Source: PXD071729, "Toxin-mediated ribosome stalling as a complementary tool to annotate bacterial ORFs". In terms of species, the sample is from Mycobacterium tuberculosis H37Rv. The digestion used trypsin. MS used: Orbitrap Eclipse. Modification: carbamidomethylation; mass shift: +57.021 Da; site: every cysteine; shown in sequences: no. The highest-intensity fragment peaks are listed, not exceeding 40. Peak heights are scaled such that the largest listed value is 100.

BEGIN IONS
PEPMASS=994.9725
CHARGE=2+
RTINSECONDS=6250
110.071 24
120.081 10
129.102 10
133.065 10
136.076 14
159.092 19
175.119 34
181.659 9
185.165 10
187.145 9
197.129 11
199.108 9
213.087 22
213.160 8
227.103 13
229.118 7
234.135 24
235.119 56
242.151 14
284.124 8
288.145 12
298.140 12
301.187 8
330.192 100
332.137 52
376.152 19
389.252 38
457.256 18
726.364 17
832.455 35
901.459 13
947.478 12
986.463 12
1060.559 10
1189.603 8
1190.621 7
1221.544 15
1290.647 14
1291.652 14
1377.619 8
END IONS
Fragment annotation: 175.12 [y1], 389.25 [y3], 832.46 [y8], 947.48 [y9], 1060.56 [y10], 1189.60 [y11], 1290.65 [y12], 235.12 [b2], 332.14 [b3-H2O], 986.46 [p-NH3^2], 213.09 [int PD], 229.12 [int ID], 242.15 [int AAV], 376.15 [int PDY], 110.07 [imm H], 136.08 [imm Y], 159.09 [imm W], 1291.65 [y12+i]
Ranking:
  HPDYWTEIDSAAVDTIR	0.99
Precursor mass error: +1.4 ppm
Intensity explained: 54%
Protein: Transketolase (tkt, P9WG25)